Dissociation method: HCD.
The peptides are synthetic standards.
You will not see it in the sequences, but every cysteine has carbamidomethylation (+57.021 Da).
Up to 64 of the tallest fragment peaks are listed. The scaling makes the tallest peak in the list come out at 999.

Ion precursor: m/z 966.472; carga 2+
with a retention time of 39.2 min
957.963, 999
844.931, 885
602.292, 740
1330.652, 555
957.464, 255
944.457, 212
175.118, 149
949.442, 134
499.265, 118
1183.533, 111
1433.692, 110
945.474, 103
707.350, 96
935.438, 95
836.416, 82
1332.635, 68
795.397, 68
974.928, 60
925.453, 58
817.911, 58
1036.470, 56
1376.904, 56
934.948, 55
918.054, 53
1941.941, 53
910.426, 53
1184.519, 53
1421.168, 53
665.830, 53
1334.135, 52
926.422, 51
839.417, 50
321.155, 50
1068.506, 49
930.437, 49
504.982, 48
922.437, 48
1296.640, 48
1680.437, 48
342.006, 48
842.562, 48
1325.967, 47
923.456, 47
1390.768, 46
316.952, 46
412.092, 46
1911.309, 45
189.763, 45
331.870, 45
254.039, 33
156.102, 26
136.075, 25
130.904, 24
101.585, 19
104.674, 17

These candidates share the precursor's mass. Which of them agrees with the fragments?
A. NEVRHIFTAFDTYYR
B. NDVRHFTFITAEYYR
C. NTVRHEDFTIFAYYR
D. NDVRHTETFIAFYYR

Answer: A, NEVRHIFTAFDTYYR.

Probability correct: 99%
Interpreted peaks: y1 (175.12); y4 (602.29); y7 (935.44); y8 (1036.47); y9 (1183.53); y10 (1296.64); y11 (1433.69); y12^2 (795.40); y13^2 (844.93); b4 (499.27); b11 (1330.65); b11^2 (665.83); y2-NH3 (321.16); y13-NH3^2 (836.42); b12-H2O^2 (707.35); precursor-H2O^2 (957.46); precursor-NH3^2 (957.96); Imm-Y (136.08)